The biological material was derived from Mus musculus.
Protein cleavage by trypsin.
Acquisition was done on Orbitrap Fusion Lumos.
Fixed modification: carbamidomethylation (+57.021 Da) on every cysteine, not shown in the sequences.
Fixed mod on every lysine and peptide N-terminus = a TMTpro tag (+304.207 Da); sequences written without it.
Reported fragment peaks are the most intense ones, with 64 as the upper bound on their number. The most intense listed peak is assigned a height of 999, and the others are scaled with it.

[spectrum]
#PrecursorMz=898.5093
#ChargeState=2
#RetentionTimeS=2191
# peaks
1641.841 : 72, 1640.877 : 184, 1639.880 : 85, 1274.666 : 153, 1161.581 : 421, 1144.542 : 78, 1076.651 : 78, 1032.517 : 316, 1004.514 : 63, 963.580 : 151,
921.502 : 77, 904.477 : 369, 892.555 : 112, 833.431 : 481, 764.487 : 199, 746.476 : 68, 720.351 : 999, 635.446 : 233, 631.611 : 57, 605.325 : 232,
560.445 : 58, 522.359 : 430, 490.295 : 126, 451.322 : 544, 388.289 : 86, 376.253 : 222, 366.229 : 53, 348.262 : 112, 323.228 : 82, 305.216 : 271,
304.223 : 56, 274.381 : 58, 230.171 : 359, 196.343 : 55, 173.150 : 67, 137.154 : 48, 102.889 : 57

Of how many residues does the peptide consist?
Length: 11 residues.

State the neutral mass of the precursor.
1795.004 Da = 2 × (m/z − 1.00728).

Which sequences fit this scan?
ANDDIAQEIAK (prob. 99%)

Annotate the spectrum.
y1 +K at 451.322, y2 +A at 522.359, y3 +I at 635.446, y4 +E at 764.487, y5 +Q at 892.555, y6 +A at 963.580, y7 +I at 1076.651, b1 +A at 376.253, b2 +N at 490.295, b3 +D at 605.325, b4 +D at 720.351, b5 +I at 833.431, b6 +A at 904.477, b7 +Q at 1032.517, b8 +E at 1161.581, b9 +I at 1274.666, y4-H2O at 746.476, b8-NH3 at 1144.542, a1 at 348.262, whole tag at 305.216

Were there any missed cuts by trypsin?
No missed sites.

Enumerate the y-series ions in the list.
y1, y2, y3, y4, y5, y6 and y7.